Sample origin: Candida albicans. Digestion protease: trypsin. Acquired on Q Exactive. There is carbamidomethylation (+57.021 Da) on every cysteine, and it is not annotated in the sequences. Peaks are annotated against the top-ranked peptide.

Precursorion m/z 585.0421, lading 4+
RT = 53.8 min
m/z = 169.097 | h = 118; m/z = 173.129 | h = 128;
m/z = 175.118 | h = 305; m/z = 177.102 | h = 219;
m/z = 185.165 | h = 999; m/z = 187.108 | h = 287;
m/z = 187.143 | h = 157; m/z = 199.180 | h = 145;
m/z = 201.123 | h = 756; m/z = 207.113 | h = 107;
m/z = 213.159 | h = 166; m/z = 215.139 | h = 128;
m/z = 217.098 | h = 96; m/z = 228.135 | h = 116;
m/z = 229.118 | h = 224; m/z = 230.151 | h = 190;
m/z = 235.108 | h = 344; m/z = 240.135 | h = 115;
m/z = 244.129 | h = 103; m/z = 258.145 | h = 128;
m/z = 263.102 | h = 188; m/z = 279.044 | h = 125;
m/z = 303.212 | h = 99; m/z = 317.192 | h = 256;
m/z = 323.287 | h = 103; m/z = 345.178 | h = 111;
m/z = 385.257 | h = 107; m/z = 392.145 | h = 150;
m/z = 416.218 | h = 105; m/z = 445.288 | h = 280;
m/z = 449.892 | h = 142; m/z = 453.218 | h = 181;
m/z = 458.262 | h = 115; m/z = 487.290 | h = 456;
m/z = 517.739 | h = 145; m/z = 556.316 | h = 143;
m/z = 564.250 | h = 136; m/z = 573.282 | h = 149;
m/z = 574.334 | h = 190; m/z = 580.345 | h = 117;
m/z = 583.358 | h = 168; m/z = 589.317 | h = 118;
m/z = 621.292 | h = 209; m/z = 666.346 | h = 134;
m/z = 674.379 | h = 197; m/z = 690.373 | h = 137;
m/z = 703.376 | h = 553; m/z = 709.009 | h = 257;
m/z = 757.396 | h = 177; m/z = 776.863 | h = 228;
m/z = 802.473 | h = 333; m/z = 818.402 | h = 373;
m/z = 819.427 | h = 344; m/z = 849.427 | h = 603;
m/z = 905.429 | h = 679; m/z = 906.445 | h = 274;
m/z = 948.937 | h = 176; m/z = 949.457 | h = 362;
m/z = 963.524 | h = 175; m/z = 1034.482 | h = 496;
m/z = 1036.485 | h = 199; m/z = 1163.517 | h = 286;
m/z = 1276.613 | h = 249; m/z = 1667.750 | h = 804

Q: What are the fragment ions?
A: y1 +R = 175.118; y3 +AA = 317.192; y4 +K = 445.288; y5 +E = 574.334; y6 +E = 703.376; y7 +D = 818.402; y8 +S = 905.429; y8++ = 453.218; y9 +E = 1034.482; y9++ = 517.739; y10 +E = 1163.517; y11 +L = 1276.613; y13++ +FE = 776.863; y14 +D = 1667.750; y16++ +TK = 948.937; y18+++ +DI = 709.009; b2 +LV = 213.159; y5-H2O = 556.316; a2 = 185.165; int IT-CO = 187.143; int DI-CO = 201.123; int IT = 215.139; int DI = 229.118; int TK = 230.151; int DF-CO = 235.108; int EK-H2O = 240.135; int KD = 244.129; int EK = 258.145; int DF = 263.102; int TKD = 345.178; int DFE = 392.145; int DITK = 458.262

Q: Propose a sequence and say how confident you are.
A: LVDITKDFELEESDEEKAAR (very strong, 99%)

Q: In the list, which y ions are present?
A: y1, y3, y4, y5, y6, y7, y8, y9, y10, y11, y13, y14, y16 and y18.